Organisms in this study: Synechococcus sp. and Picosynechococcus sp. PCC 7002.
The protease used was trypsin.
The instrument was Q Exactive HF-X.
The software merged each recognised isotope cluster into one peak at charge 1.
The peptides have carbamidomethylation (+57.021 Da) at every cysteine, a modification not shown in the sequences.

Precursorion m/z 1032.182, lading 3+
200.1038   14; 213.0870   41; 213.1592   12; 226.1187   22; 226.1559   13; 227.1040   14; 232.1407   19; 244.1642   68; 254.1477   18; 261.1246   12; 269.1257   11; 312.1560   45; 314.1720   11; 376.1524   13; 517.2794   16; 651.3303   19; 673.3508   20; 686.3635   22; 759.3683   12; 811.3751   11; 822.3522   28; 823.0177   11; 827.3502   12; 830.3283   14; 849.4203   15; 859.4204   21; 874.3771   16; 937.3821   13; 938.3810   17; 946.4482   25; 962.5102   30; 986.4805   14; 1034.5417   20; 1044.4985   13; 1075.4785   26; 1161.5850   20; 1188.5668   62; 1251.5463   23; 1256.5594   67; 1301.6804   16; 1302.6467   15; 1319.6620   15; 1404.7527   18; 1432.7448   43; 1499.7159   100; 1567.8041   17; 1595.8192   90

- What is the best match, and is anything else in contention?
  RLGPFDYLAQGTLYPDVIESADTNVDPK
Confidence: 99%

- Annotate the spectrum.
  1499.7159 = y14 | 1595.8192 = b14 | 244.1642 = y2 | 1188.5668 = y11 | 312.1560 = int. PDV | 1432.7448 = b13 | 213.0870 = int. PD | 962.5102 = b8 | 1075.4785 = y10 | 946.4482 = y9 | 686.3635 = b6 | 859.4204 = y8 | 673.3508 = y6 | 1161.5850 = b10 | 651.3303 = b12-H2O++ | 1404.7527 = a13 | 517.2794 = b9++ | 1301.6804 = b12-H2O | 1302.6467 = b12-NH3 | 849.4203 = b7 | 1319.6620 = b12 | 200.1038 = int. AQ | 226.1559 = y2-H2O | 261.1246 = int. YP | 213.1592 = int. VI

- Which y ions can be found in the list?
  y2, y6, y8, y9, y10, y11 and y14.